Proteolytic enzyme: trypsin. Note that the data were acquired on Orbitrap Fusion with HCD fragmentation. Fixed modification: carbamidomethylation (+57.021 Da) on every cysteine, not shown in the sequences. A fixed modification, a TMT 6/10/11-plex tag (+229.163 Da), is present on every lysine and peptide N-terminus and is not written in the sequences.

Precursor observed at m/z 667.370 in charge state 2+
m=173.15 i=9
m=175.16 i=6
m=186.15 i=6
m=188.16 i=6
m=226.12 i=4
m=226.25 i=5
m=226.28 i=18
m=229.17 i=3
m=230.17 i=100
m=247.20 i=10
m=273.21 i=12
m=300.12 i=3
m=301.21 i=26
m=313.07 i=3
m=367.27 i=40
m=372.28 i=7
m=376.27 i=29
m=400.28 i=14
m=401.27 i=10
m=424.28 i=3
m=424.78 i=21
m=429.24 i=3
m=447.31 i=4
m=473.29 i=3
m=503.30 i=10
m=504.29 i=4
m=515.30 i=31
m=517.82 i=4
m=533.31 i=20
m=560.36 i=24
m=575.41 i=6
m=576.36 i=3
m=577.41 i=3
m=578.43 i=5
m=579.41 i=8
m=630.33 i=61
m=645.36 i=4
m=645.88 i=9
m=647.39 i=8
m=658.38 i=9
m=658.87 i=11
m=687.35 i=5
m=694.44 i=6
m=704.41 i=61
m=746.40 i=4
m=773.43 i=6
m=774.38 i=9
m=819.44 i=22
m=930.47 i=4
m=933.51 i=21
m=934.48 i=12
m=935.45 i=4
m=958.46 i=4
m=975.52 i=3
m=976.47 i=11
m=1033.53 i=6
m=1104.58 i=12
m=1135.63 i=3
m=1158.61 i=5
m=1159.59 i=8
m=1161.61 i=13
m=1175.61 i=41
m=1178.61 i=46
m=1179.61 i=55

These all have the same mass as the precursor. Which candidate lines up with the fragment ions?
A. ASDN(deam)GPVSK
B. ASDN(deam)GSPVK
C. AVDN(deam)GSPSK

C = AVDN(deam)GSPSK. The matched b and y ions number 4 for A, 4 for B and 14 for C.

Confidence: firm
Peak labels: 230.17 -> cleaved tag, 704.41 -> y5, 630.33 -> b4, 515.30 -> b3, 376.27 -> y1, 301.21 -> b1, 560.36 -> y3, 819.44 -> y6, 400.28 -> b2, 934.48 -> y7, 273.21 -> a1, 658.87 -> precursor-H2O++ 13C, 658.38 -> precursor-H2O++, 774.38 -> b6, 647.39 -> y4, 372.28 -> a2, 1033.53 -> y8, 687.35 -> b5, 958.46 -> b8, 930.47 -> a8